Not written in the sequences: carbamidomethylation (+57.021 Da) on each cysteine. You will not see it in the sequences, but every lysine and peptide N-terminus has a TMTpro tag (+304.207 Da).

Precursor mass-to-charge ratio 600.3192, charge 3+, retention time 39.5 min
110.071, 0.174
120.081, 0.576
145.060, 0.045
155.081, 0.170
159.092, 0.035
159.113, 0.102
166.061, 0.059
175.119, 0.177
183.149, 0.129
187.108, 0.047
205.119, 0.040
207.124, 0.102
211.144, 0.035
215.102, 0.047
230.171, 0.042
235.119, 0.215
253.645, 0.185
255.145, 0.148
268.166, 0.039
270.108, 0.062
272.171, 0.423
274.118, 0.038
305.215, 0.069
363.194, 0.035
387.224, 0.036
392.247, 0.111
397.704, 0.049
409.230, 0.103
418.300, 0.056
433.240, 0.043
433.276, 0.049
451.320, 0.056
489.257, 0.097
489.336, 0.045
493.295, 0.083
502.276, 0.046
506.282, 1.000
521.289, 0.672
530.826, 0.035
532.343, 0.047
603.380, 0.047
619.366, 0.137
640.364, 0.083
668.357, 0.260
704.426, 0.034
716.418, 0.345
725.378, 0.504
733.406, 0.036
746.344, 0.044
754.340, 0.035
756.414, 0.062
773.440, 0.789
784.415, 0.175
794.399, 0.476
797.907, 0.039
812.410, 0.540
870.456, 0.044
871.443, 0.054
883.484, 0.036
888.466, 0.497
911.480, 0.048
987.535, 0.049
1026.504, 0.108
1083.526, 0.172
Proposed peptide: SEFGSVDGPLPHPR - 99%
PTMs: only the fixed ones; Molecular formula: C74[13C]7H124N20[15N]2O24; Cleavages seen: 13 of 13; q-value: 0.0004; Residues the ladder does not order: none
Marked peaks: imm H at 110.071, imm F at 120.081, internal GS at 145.060, internal GP at 155.081, internal SV-CO at 159.113, y1+ at 175.119, internal PL-CO at 183.149, internal SV at 187.108, y3++ at 205.119, internal PH-CO at 207.124, internal PL at 211.144, internal VD at 215.102, internal PH at 235.119, y4++ at 253.645, y2-NH3+ at 255.145, internal GPL at 268.166, internal DGP at 270.108, y2+ at 272.171, tag ion at 305.215, y7++ at 387.224, b1+ at 392.247, y3+ at 409.230, y4-NH3+ at 489.257, a2+ at 493.295, y4+ at 506.282, b2+ at 521.289, y5+ at 619.366, a3+ at 640.364, b3+ at 668.357, y6+ at 716.418, b4+ at 725.378, y7-NH3+ at 756.414, y7+ at 773.440, a5+ at 784.415, b5-H2O+ at 794.399, b5+ at 812.410, y8-H2O+ at 870.456, y8-NH3+ at 871.443, a6+ at 883.484, y8+ at 888.466, b6+ at 911.480, y9+ at 987.535, b7+ at 1026.504, b8+ at 1083.526

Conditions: Organism: Homo sapiens. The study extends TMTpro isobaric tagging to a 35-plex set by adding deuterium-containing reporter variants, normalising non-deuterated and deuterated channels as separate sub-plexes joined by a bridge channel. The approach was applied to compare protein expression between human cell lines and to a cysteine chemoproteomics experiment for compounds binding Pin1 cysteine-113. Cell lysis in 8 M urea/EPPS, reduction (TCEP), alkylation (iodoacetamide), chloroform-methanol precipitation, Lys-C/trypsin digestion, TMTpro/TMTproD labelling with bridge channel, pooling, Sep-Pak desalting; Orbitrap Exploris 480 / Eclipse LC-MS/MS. Recorded for this sample: material: cells. Proteins were cut into peptides with trypsin. MS/MS fragmentation: HCD.